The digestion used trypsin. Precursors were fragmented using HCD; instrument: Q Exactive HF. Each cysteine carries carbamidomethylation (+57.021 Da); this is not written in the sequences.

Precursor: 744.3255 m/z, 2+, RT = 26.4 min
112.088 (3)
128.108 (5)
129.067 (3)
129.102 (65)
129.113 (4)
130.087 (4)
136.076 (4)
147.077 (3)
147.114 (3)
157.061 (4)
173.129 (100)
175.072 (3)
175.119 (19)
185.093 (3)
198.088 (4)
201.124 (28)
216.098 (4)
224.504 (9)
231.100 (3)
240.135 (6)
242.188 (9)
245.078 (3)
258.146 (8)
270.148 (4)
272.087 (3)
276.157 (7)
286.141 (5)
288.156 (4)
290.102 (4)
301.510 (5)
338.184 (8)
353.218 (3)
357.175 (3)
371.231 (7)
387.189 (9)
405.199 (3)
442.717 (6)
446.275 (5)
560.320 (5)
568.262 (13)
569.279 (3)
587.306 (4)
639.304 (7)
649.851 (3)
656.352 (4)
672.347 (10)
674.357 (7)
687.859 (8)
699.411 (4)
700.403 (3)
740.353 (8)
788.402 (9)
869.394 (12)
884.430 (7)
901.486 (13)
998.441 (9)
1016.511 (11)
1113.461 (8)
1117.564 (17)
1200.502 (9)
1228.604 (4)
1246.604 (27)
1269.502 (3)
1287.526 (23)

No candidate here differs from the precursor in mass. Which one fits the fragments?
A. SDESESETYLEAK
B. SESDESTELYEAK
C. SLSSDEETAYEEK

Answer: C

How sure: 99%
Peak assignments:
- y1, 147.114
- y2, 276.157
- y3, 405.199
- y4, 568.262
- y5, 639.304
- y6, 740.353
- y7, 869.394
- y8, 998.441
- y9, 1113.461
- y10, 1200.502
- y11, 1287.526
- b2, 201.124
- b3, 288.156
- y1-H2O, 129.102
- y1-NH3, 130.087
- y2-H2O, 258.146
- y3-H2O, 387.189
- y11-H2O, 1269.502
- b3-H2O, 270.148
- b4-H2O, 357.175
- a2, 173.129
- int(SS-CO), 147.077
- int(SS-H2O), 157.061
- int(SS), 175.072
- int(ET), 231.100
- int(DE), 245.078
- int(SSD-H2O), 272.087
- int(SSD), 290.102
- imm Y, 136.076